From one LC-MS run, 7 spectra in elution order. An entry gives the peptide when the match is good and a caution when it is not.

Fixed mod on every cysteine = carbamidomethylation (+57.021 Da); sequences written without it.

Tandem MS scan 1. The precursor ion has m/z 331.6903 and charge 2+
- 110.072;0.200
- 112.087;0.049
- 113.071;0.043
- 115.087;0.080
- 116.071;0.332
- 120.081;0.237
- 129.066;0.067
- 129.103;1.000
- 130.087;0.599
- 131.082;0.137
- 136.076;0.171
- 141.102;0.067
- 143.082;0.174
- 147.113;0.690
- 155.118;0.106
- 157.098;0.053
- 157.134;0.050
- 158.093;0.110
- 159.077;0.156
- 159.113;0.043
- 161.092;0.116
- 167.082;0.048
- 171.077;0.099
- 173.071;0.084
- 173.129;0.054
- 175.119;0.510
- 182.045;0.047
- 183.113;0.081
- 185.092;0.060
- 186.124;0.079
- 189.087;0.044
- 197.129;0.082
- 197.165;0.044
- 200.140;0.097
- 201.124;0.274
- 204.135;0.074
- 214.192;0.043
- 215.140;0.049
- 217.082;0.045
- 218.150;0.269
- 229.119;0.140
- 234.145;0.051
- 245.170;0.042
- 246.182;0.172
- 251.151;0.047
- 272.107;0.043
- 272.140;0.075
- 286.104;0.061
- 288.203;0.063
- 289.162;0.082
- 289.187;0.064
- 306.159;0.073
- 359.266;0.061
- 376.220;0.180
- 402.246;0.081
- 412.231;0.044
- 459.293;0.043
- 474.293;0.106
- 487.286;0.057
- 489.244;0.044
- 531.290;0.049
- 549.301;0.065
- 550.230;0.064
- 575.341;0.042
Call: none found

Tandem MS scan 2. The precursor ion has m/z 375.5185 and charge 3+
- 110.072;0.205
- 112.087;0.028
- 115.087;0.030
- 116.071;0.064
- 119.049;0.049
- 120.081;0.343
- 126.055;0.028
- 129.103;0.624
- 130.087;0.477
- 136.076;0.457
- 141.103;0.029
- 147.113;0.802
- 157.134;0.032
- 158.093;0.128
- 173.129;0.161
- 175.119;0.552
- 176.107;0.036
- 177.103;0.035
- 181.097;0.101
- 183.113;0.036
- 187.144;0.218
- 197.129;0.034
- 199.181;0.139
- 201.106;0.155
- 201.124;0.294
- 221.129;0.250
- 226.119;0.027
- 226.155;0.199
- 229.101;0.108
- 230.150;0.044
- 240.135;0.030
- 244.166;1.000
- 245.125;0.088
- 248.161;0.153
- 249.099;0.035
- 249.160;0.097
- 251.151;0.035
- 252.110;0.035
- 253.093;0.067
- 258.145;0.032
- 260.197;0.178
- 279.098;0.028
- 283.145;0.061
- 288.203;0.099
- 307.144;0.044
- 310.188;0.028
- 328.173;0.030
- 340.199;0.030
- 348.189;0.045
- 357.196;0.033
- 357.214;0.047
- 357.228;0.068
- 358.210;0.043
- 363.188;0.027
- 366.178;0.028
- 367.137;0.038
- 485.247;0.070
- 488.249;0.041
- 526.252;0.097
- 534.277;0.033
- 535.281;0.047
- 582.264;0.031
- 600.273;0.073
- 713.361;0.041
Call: TFYIDHNSK, 80%
Annotation: 110.072 Imm-H; 120.081 Imm-F; 129.103 y1-18; 130.087 y1-17; 136.076 Imm-Y; 147.113 y1; 221.129 a2; 348.189 y3; 366.178 internal IDH; 367.137 internal DHN; 485.247 y4; 582.264 y5-18; 600.273 y5; 713.361 y6

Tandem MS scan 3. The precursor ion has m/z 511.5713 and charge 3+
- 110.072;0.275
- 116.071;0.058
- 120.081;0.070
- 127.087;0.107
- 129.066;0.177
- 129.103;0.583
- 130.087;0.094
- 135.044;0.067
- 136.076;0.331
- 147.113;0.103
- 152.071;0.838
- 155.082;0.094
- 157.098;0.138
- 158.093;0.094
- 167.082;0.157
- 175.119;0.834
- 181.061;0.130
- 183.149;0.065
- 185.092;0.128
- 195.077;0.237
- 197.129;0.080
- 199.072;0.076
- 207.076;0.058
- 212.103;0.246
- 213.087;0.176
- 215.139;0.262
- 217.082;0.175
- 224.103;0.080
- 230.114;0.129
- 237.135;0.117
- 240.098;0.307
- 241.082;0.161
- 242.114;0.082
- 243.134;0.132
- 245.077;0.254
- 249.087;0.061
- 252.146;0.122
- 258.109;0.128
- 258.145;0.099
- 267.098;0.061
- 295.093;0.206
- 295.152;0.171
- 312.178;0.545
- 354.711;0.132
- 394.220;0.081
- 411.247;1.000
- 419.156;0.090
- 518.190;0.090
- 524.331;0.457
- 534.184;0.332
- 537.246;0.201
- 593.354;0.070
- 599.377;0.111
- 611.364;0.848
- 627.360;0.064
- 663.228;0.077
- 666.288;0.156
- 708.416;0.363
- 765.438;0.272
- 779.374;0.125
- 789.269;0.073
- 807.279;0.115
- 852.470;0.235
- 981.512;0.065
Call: not identified

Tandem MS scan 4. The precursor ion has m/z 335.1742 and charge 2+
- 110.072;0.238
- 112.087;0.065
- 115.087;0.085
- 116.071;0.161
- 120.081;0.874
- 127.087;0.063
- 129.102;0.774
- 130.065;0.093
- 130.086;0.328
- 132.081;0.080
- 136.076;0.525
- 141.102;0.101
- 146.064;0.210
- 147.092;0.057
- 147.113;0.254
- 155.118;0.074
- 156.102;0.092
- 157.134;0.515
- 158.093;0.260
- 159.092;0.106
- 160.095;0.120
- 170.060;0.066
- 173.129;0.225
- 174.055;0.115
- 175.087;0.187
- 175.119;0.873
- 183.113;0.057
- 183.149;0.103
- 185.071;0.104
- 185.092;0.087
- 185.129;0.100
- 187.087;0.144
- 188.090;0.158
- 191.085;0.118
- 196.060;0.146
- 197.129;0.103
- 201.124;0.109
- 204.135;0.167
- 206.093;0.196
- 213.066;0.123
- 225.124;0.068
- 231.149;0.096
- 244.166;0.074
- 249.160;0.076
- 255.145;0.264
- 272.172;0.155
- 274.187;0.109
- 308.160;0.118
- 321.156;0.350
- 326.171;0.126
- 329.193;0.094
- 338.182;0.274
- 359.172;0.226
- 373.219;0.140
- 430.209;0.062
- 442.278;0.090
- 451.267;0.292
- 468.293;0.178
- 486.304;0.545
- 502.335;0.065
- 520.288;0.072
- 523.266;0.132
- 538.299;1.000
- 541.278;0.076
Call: no reliable match

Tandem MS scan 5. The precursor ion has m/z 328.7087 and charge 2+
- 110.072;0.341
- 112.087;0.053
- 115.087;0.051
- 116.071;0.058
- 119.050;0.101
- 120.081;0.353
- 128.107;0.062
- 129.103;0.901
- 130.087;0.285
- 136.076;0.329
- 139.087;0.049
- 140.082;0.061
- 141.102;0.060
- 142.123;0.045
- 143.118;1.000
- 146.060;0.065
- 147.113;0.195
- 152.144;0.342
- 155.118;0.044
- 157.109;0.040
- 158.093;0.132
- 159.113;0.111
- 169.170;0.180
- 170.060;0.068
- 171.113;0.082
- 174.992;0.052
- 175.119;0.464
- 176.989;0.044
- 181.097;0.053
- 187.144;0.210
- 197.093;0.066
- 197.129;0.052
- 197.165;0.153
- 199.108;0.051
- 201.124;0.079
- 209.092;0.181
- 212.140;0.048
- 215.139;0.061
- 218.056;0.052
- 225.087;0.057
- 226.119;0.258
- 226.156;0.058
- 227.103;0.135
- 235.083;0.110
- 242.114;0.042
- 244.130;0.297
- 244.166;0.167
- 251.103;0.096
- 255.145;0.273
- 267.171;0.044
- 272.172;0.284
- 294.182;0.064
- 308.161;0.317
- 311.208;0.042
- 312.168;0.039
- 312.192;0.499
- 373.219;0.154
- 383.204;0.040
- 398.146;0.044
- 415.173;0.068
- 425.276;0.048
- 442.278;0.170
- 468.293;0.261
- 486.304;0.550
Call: unidentified

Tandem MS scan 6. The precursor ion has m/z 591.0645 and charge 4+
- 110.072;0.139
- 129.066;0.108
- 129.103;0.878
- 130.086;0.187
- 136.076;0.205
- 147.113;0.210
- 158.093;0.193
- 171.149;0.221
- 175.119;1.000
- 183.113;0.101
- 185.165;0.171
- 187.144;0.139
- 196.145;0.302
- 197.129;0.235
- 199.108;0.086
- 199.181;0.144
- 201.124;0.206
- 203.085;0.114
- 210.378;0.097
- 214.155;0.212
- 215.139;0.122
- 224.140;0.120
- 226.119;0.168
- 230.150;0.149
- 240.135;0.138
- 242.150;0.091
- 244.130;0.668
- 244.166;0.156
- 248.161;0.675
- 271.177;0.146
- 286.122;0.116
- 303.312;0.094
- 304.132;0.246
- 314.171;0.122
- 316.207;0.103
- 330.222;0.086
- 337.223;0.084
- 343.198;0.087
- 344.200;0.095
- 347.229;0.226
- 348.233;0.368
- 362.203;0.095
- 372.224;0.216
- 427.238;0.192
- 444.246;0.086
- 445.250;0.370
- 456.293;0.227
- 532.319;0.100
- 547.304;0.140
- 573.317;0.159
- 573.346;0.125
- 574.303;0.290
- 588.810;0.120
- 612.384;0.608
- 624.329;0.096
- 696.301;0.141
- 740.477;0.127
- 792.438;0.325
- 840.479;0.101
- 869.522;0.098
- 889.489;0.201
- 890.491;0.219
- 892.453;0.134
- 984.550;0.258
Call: unknown

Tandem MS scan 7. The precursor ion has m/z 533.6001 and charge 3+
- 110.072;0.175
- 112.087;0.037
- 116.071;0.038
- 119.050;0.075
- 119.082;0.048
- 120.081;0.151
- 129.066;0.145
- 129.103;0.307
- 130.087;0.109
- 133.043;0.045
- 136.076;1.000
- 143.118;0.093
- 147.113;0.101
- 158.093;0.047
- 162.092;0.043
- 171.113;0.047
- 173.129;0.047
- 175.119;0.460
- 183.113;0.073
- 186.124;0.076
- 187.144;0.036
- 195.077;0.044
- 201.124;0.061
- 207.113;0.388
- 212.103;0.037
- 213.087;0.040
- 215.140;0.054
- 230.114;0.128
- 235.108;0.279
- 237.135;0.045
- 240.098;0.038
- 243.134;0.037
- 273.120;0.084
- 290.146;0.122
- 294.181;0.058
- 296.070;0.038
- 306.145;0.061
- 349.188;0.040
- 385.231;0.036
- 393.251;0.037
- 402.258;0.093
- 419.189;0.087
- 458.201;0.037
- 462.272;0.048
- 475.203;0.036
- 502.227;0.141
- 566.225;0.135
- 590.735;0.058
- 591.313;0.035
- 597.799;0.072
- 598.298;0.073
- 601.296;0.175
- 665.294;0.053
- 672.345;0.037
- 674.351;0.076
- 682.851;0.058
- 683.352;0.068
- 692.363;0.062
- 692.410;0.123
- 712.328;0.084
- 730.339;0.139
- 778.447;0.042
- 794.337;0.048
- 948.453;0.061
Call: YAAVTQFEATDARR, 40%
Annotation: 112.087 Imm-R-17; 120.081 Imm-F; 136.076 Imm-Y; 143.118 internal AV-28; 158.093 y1-17; 171.113 internal AV; 173.129 internal VT-28; 175.119 y1; 183.113 internal VT-18; 201.124 internal VT; 207.113 a2; 212.103 internal TQ-18; 230.114 internal TQ; 235.108 b2; 306.145 b3; 385.231 y3-17; 402.258 y3; 597.799 y10(2+); 598.298 y10(2+) M+1; 672.345 y6-17; 682.851 y12(2+); 683.352 y12(2+) M+1; 948.453 y8-17

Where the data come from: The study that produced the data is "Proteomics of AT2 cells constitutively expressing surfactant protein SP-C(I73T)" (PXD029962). The material is from Mus musculus. Sample conditions: strain: C57BL/6J; material: isolated lung alveolar type 2 cells; genotype: Sftpc I73T knock-in (I73T/CreERT). The proteins underwent trypsin digestion. Which instrument and fragmentation? Q Exactive HF and HCD.